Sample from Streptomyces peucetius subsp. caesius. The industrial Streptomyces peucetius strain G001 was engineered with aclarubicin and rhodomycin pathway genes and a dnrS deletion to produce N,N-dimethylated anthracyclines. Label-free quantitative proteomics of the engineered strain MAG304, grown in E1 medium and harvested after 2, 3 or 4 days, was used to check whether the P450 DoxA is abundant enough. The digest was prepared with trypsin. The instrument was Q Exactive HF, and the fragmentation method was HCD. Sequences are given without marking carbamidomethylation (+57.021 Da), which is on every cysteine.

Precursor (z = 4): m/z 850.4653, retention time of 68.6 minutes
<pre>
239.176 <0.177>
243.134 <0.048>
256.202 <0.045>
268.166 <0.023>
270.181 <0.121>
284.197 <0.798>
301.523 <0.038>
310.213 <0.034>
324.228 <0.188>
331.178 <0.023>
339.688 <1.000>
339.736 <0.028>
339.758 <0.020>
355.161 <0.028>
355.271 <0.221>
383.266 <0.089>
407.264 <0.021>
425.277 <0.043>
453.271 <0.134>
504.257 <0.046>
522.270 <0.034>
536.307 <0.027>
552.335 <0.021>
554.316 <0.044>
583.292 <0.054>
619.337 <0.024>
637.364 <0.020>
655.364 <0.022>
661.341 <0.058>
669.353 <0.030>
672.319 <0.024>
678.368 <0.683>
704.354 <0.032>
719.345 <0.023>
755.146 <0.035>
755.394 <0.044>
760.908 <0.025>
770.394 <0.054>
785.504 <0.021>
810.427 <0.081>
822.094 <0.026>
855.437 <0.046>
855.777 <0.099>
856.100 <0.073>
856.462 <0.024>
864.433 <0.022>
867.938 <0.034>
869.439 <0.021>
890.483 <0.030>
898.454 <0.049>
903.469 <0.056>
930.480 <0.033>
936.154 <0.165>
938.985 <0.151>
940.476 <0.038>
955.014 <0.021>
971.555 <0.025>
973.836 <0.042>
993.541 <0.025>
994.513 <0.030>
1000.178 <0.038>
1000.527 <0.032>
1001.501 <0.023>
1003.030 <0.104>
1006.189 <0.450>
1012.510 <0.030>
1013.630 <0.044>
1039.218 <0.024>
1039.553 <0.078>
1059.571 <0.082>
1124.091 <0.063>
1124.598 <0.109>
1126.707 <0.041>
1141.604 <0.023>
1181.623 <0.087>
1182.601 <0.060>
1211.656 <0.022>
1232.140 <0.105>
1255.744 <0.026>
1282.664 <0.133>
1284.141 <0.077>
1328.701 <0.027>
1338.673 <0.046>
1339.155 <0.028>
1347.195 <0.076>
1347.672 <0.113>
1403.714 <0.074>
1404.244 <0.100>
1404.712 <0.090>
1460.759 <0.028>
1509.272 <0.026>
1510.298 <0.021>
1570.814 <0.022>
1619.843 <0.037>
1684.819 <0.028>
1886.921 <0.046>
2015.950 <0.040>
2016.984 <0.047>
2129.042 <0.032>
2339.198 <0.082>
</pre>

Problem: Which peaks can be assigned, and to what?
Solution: y5 678.37, y5 2+ 339.69, y7 864.43, y10 2+ 583.29, y12 2+ 704.35, y13 2+ 760.91, y14 1619.84, y14 2+ 810.43, y15 2+ 867.94, y16 2+ 903.47, y17 2+ 938.99, y18 2+ 1003.03, y19 2+ 1059.57, y20 2+ 1124.09, y21 2+ 1181.62, y22 2+ 1232.14, y23 2+ 1282.66, y23 3+ 855.44, y24 2+ 1347.20, y24 3+ 898.45, y25 2+ 1403.71, y25 3+ 936.15, y26 3+ 973.84, y27 3+ 1006.19, y28 3+ 1039.22, b3 284.20, b4 383.27, b17 2+ 890.48, b23 2+ 1211.66, y5-NH3 661.34, y5-NH3 2+ 331.18, y17-NH3 2+ 930.48, y18-NH3 2+ 994.51, y24-NH3 2+ 1338.67, a3 256.20, a4 355.27, internal LE 243.13, internal GIV 270.18, internal IVP 310.21, internal PLL 324.23, internal PLLE 453.27, internal PSYR 504.26, internal PLLET 554.32, internal PLLETT 655.36, y23 3+ isotope 855.78, y28 3+ isotope 1039.55, y20 2+ isotope 1124.60

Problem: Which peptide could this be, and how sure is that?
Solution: IGIVPLLETTDELKAADVILEGMLADPSYRR
Confidence: near certain

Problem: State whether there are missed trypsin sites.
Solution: Cleavage did not occur after K14 and R30; the total is 2.

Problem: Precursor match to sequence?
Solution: The expected m/z is 850.4614, making the error +4.5 ppm.